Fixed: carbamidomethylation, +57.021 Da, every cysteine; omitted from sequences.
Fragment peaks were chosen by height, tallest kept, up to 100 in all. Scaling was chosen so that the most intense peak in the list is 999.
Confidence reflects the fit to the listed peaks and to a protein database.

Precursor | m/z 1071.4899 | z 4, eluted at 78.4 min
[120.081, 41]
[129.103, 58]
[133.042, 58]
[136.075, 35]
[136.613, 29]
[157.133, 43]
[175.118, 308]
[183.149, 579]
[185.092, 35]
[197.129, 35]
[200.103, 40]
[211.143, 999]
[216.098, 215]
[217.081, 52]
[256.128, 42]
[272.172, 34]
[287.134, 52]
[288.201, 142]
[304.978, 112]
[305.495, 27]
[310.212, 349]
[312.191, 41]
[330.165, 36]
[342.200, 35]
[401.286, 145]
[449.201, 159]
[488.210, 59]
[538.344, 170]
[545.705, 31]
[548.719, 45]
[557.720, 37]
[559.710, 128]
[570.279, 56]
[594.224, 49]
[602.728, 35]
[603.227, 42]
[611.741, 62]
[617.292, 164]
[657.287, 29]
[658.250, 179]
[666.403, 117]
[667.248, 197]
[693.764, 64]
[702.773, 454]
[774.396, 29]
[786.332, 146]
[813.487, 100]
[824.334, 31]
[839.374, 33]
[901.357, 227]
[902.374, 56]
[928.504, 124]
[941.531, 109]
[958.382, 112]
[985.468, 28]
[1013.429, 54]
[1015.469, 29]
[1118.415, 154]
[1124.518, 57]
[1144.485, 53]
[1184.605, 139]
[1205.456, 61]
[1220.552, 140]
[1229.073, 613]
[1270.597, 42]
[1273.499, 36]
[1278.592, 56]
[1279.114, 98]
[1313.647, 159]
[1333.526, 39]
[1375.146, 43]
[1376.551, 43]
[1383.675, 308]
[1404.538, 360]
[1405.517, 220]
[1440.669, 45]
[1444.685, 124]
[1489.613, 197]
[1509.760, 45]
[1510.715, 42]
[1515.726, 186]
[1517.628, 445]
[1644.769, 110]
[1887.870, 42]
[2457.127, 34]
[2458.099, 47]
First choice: AANDREEDGCSQAIPLVPLTEENEEAMENEQFQHLLR
Reliability: high, 99%
Also possible: n/a
PTMs: only the fixed ones; Elemental formula: C178H280N52O67S2; Mass error: -5.5 ppm; Explained intensity: 77%; Bond coverage: 24 of 36; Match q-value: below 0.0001; Protein match: Protein timeless homolog (Timeless, Q9R1X4); Position in protein: 1026-1062; Measured neutral mass: 4281.930 Da; Order taken from the database: A1-E6, P15-L16, P18-E22, N23-E24, N29-E30
Assignments: 175.118 [y1 +R], 288.201 [y2 +L], 401.286 [y3 +L], 538.344 [y4 +H], 666.403 [y5 +Q], 813.487 [y6 +F], 941.531 [y7 +Q], 1184.605 [y9 +NE], 1313.647 [y10 +E], 1444.685 [y11 +M], 1515.726 [y12 +A], 1644.769 [y13 +E], 1887.870 [y15 +NE], 2457.127 [y20], 1229.073 [y20++], 1278.592 [y21++ +V], 1383.675 [y23++ +PL], 657.287 [b6], 786.332 [b7 +E], 901.357 [b8 +D], 958.382 [b9 +G], 1118.415 [b10 +C], 559.710 [b10++], 1205.456 [b11 +S], 603.227 [b11++], 1333.526 [b12 +Q], 667.248 [b12++], 1404.538 [b13 +A], 702.773 [b13++], 1517.628 [b14 +I], 1220.552 [y20-NH3++], 1375.146 [y23-NH3++], 594.224 [b11-H2O++], 658.250 [b12-H2O++], 693.764 [b13-H2O++], 1376.551 [a13], 183.149 [internal IP-CO], 197.129 [internal VP], 200.103 [internal QA], 211.143 [internal IP], 216.098 [internal SQ], 287.134 [internal SQA], 310.212 [internal PLV], 312.191 [internal PLT], 570.279 [internal PLTEE], 120.081 [immonium F], 133.042 [immonium C(cam)]

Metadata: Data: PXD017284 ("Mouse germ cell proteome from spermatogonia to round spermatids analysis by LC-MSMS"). Origin (species): Mus musculus. The sample: material: male germ cells; fraction: fraction 1. The peptides result from digestion with trypsin. Fragmentation was carried out by HCD, with Q Exactive HF as the instrument.